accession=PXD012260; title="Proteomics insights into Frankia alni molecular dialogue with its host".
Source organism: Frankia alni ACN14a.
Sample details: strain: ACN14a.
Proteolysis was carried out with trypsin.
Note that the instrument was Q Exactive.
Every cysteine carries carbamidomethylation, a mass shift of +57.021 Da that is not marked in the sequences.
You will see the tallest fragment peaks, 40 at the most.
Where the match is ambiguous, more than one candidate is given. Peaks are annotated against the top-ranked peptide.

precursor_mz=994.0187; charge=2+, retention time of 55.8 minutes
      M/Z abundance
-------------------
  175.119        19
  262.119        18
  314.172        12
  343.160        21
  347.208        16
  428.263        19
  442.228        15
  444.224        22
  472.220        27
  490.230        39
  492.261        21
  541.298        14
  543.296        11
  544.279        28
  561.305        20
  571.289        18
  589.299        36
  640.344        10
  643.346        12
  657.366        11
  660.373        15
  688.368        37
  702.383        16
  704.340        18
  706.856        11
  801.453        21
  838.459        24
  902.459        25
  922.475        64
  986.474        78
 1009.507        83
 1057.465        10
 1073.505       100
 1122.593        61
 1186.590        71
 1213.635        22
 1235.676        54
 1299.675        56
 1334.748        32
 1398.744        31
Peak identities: 175.12 (y1), 262.12 (b3), 314.17 (DVV internal), 343.16 (GGLD internal), 428.26 (y4-CH4SO), 472.22 (b5-H2O), 490.23 (b5), 492.26 (y4), 561.31 (a6), 571.29 (b6-H2O), 589.30 (b6), 640.34 (y6-CH4SO), 660.37 (a7), 688.37 (b7), 704.34 (y6), 801.45 (b8), 922.48 (y9-CH4SO), 986.47 (y9), 1009.51 (y10-CH4SO), 1073.51 (y10), 1122.59 (y11-CH4SO), 1186.59 (y11), 1235.68 (y12-CH4SO), 1299.68 (y12), 1334.75 (y13-CH4SO), 1398.74 (y13)
Ranked matches:
1) FGGLDVVIISPNAPDAM[Oxidation]VR, 0.99
PTMs: oxidation on M17
Calculated monoisotopic mass: 1986.0244 Da
Mass error: -0.8 ppm
Intensity explained: 81%
Backbone bonds with an ion: 10 of 18
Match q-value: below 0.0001
Taxon: Frankia alni
Order not shown by the fragments: F1-G3, L4-D5, P11-A13, P14-D15, A16-V18